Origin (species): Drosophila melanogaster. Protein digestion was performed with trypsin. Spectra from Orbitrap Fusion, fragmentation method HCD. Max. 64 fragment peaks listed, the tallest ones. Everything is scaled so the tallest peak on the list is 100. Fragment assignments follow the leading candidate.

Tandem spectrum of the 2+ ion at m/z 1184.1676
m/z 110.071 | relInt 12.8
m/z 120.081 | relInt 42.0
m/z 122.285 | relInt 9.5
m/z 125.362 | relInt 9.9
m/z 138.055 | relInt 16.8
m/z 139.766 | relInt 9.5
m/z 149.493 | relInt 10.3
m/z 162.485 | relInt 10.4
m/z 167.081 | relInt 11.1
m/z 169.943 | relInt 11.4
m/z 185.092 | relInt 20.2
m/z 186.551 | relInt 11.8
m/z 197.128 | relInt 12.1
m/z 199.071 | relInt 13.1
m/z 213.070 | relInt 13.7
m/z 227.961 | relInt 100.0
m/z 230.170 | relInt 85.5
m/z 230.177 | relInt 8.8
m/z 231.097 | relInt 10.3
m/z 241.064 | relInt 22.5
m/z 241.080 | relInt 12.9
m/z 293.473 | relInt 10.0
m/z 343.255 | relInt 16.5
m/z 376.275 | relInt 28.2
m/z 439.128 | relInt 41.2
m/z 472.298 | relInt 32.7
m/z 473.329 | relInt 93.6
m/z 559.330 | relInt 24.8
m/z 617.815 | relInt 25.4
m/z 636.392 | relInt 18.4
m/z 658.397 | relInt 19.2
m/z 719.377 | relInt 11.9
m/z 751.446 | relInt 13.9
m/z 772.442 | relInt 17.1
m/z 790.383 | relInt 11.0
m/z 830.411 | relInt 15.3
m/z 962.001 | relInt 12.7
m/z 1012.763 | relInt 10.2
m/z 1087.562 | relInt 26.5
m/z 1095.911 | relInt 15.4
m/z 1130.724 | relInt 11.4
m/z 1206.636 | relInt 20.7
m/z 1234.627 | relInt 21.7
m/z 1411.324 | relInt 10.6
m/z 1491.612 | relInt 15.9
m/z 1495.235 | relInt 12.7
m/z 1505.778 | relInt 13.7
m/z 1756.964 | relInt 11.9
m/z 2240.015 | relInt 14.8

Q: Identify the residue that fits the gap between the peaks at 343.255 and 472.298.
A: The gap is 129.043, which matches glutamate (E), residue mass 129.043.

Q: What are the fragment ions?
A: imm. F = 120.08; cleaved tag = 230.17; b1 = 343.26; y1 = 376.28; b2 = 472.30; y2 = 473.33; b3 = 559.33; y3 = 636.39; b4 = 658.40; b5 = 772.44; b8 = 1087.56; a9 = 1206.64; b9 = 1234.63; b12 = 1505.78

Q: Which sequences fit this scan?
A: [TMT6plex]-LESVNNSNFIGTILYPK[TMT6plex]
Conf.: very high

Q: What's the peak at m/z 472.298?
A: Identity of m/z 472.298: b2 - the first 2 residues (LE), charge 1+.

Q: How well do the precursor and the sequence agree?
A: Calculated m/z: 1184.1698; error: -1.9 ppm.

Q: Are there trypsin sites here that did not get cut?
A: It has none.

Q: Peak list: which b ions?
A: b1, b2, b3, b4, b5, b8, b9 and b12.